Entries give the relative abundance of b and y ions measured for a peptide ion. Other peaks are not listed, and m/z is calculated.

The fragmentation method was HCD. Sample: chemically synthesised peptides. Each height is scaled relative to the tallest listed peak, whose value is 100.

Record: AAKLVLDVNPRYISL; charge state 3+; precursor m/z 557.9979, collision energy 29
132.102 57 y1
143.081 5 b2
219.134 81 y2
271.176 12 b3
298.710 1 b6^2
332.218 2 y3
356.224 13 b7^2
374.721 10 y6^2
384.261 36 b4
405.758 2 b8^2
431.743 1 y7^2
481.277 2 y8^2
483.329 41 b5
589.356 12 b11^2
596.413 19 b6
651.382 4 y5
670.888 41 b12^2
711.440 78 b7
727.430 31 b13^2
748.435 100 y6
765.456 2 y13^2
770.946 24 b14^2
810.508 21 b8
862.478 35 y7
924.551 4 b9
961.547 3 y8
1076.573 4 y9
1340.769 1 b12

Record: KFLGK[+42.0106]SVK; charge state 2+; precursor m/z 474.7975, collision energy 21
147.113 8 y1
276.171 12 b2
333.213 4 y3
389.255 7 b3
410.750 1 y7^2
446.276 1 b4
503.319 1 y4
560.340 19 y5
616.382 2 b5
673.424 53 y6
703.414 2 b6
802.482 14 b7
820.493 100 y7

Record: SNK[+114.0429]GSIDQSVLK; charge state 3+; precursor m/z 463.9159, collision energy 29
147.113 25 y1
202.082 15 b2
222.614 3 b3^2
260.197 26 y2
294.640 3 b5^2
345.195 4 y6^2
359.265 9 y3
401.737 4 y7^2
408.696 1 b7^2
444.220 12 b3
446.297 31 y4
501.242 7 b4
574.356 29 y5
588.274 26 b5
594.833 7 y10^2
689.383 100 y6
701.358 5 b6
802.467 14 y7
816.385 3 b7
889.499 5 y8
946.520 12 y9
1031.475 1 b9

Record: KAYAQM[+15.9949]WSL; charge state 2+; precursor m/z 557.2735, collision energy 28
132.102 54 y1
200.139 10 b2
219.134 92 y2
281.653 7 b5^2
355.171 33 b6^2
363.203 19 b3
405.213 14 y3
448.210 17 b7^2
491.726 21 b8^2
552.249 12 y4
562.298 36 b5
680.307 4 y5
709.334 100 b6
751.344 6 y6
895.413 72 b7
914.408 2 y7
982.445 46 b8

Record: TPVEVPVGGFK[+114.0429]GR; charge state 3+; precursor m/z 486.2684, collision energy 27
175.119 1 y1
199.108 6 b2
232.140 13 y2
237.643 2 y3^2
298.176 4 b3
311.177 16 y4^2
339.688 18 y5^2
368.198 21 y6^2
427.219 13 b4
466.259 32 y8^2
474.278 23 y3
515.793 8 y9^2
526.287 86 b5
580.315 2 y10^2
621.347 14 y4
623.340 17 b6
629.849 2 y11^2
678.368 21 y5
722.408 5 b7
735.390 100 y6
779.430 2 b8
834.458 8 y7
836.451 5 b9
931.511 12 y8

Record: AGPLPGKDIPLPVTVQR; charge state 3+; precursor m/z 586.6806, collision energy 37
129.066 2 b2
175.119 10 y1
226.119 29 b3
303.178 4 y2
339.203 6 b4
350.211 17 y6^2
368.703 1 b8^2
402.246 6 y3
436.255 2 b5
473.771 2 b10^2
493.277 2 b6
503.294 41 y4
602.362 20 y5
621.372 1 b7
699.415 100 y6
710.420 1 y13^2
736.399 11 b8
812.499 5 y7
849.483 18 b9
909.552 20 y8
946.536 2 b10
1022.636 2 y9
1059.620 2 b11
1137.663 1 y10

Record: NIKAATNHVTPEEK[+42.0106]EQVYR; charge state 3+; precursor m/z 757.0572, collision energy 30
175.119 8 y1
228.134 38 b2
338.182 9 y2
356.229 2 b3
425.730 92 b8^2
427.266 7 b4
432.732 1 y6^2
437.251 4 y3
475.264 26 b9^2
498.303 4 b5
525.788 31 b10^2
565.309 12 y4
599.351 1 b6
610.301 50 y9^2
638.836 1 b12^2
660.825 13 y10^2
694.352 12 y5
703.357 2 b13^2
713.394 19 b7
778.889 6 y12^2
788.410 4 b14^2
850.453 12 b8
864.457 13 y6
886.434 2 y14^2
921.953 12 y15^2
957.471 33 y16^2
993.500 13 y7
1021.519 48 y17^2
1050.569 6 b10
1122.543 7 y8
1219.595 100 y9
1320.643 63 y10
1419.711 11 y11
1556.770 1 y12